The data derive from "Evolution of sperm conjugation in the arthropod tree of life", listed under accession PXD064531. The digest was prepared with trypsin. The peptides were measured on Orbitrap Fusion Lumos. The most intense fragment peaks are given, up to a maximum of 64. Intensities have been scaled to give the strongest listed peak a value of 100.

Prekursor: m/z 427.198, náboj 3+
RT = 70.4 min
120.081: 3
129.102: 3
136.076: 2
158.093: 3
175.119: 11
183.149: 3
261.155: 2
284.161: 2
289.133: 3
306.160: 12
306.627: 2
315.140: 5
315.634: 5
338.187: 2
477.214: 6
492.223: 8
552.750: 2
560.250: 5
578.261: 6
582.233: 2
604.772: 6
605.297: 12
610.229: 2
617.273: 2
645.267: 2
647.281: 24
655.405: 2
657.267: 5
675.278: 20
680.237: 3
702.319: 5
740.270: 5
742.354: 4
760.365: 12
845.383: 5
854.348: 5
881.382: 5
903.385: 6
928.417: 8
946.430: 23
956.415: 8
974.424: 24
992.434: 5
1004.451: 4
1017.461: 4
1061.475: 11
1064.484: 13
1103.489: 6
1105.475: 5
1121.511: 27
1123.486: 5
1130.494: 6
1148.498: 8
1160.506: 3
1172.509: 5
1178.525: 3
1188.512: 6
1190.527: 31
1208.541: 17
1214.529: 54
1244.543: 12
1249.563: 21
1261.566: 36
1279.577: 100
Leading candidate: not identified